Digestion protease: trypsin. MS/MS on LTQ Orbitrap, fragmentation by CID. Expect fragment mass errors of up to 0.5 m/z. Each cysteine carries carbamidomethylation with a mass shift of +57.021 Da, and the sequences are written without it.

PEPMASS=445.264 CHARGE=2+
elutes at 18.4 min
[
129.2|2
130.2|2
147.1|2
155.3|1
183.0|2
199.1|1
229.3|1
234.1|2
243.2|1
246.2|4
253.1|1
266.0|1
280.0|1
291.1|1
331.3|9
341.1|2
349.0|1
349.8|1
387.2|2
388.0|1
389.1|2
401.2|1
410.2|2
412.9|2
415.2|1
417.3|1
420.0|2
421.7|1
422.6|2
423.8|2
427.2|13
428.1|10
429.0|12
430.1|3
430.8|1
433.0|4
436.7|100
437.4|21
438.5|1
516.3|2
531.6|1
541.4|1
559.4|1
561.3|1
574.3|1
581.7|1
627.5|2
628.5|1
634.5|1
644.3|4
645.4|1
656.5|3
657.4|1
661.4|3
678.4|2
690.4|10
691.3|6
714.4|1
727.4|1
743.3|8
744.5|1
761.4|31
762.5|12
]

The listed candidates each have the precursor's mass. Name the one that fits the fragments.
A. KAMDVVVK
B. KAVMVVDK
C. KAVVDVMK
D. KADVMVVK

A, sequence KAMDVVVK. Matched ions (b and y): 9 for A, 6 for B, 5 for C and 6 for D.

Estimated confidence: 0.98
Peak labels: y1 = 147.1, y2 = 246.2, y6 = 690.4, y7 = 761.4, b3 = 331.3, b6 = 644.3, y1-H2O = 129.2, y4-NH3 = 427.2, b4-NH3 = 429.0, prec-H2O 2+ = 436.7, b4-NH3 M+1 = 430.1, b6 M+1 = 645.4, y6 M+1 = 691.3, y7 M+1 = 762.5